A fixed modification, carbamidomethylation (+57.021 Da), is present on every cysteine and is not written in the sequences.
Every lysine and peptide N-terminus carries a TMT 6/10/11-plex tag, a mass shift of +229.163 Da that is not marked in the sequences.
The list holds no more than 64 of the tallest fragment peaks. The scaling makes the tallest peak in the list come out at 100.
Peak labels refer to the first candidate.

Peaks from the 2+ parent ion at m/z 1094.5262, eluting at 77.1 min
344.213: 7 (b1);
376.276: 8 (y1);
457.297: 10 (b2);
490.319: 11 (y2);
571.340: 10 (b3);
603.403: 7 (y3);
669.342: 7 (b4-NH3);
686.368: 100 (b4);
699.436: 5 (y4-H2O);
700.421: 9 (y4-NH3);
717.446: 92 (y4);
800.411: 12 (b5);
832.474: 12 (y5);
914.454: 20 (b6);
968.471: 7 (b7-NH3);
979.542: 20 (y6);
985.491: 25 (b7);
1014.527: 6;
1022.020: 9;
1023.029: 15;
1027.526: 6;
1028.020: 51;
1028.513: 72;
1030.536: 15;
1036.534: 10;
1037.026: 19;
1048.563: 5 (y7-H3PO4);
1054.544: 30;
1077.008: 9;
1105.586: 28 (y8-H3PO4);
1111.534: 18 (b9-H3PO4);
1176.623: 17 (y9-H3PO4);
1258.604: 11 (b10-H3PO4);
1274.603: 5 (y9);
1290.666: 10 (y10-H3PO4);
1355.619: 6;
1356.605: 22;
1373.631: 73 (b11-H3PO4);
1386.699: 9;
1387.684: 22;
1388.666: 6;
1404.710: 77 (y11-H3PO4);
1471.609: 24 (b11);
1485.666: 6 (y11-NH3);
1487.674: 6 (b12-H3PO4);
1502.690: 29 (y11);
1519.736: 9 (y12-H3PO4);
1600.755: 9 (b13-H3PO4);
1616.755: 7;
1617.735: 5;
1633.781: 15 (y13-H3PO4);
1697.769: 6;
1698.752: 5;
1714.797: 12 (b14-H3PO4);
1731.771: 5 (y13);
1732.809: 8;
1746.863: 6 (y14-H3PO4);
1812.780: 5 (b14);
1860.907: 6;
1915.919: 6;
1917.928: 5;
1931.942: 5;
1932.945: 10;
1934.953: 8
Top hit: NINDNNAGS[Phospho]FDNLNK
Probability correct: 99%
Close rivals: -
Mods: phosphorylation on S9
Matched intensity: 66%
Backbone bonds with an ion: 13 of 14
Protein match: Metacaspase-2 (MCA2, Q8IL84)

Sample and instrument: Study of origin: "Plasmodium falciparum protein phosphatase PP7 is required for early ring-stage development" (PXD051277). The sample originates from Plasmodium falciparum 3D7. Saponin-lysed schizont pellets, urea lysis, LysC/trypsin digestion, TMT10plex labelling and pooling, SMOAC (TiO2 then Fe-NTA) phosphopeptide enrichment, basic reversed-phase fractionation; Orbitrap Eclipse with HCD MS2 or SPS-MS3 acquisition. Recorded for this sample: strain: 3D7 DiCre PP7-HA:loxP; material: schizonts (saponin-lysed parasite pellet); medium: RPMI 1640 with Albumax II in human erythrocytes; extract: SMOAC phosphopeptide enrichment, basic reversed-phase fractionation; tmt channels: vehicle (DMSO) vs rapamycin-induced PP7 disruption, 5 each; fraction: fraction 4. Cleaved with trypsin. Spectra were acquired by CID fragmentation; the instrument was Orbitrap Eclipse.